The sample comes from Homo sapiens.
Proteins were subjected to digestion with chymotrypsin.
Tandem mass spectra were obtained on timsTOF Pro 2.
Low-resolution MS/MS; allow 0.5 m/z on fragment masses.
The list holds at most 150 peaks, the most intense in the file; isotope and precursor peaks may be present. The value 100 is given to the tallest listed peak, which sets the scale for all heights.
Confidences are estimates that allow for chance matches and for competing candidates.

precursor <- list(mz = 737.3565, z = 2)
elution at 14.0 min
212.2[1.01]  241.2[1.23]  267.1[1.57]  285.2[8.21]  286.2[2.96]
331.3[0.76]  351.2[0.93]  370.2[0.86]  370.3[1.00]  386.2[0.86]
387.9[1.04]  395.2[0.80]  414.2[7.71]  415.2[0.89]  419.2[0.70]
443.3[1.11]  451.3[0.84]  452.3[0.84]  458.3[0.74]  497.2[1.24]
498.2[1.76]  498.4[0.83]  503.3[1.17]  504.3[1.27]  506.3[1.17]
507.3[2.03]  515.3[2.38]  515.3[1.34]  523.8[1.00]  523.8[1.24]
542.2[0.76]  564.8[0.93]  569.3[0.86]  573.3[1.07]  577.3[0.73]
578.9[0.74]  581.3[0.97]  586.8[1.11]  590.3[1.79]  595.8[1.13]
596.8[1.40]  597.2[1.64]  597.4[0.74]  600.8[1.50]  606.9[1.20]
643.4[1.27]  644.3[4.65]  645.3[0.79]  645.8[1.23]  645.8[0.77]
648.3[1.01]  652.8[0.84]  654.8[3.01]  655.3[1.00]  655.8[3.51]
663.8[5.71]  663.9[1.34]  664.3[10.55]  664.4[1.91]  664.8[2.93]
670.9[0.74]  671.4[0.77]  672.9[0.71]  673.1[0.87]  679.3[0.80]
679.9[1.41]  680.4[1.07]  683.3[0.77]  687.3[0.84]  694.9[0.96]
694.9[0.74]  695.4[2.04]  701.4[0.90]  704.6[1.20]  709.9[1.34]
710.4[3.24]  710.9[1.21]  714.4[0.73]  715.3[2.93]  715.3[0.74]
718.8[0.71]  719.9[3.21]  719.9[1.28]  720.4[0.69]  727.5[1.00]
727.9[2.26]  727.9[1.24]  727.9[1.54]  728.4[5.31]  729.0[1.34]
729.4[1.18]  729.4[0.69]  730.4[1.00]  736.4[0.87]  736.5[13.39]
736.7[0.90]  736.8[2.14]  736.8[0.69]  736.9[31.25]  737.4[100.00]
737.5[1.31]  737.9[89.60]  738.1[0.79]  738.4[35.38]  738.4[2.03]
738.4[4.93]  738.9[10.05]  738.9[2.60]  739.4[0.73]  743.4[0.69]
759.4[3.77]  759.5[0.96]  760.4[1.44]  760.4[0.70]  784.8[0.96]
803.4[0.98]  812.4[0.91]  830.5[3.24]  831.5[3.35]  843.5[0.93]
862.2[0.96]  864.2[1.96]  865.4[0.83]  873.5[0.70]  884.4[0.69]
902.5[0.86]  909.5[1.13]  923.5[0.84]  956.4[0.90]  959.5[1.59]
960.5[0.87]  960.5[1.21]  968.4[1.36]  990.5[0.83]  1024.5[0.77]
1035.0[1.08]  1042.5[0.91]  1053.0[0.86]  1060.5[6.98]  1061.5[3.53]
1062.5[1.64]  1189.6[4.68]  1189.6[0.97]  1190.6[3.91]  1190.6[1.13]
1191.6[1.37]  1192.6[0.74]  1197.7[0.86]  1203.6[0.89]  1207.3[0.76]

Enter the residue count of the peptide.
Peptide length = 12 residues.

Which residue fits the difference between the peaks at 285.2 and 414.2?
The peaks are 129.0 apart, matching glutamate (E) with residue mass 129.0.

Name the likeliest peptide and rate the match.
FHETEAPRPKDF (prob. 99%)

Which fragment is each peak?
y4 506.3
y6 759.4
y7 830.5
y8 959.5
y9 1060.5
y10 1189.6
y11(2+) 663.8
b2 285.2
b3 414.2
b4 515.3
b5 644.3
b6 715.3
b7 812.4
b8 968.4
y9-H2O 1042.5
b2-H2O 267.1
b4-H2O 497.2
a3 386.2
a6 687.3
precursor-H2O(2+) 728.4
b3 iso1 415.2
b5 iso1 645.3
y8 iso1 960.5
y9 iso1 1061.5

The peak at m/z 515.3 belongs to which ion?
m/z 515.3 is identified as b4, representing the first 4 residues (FHET), charge 1+.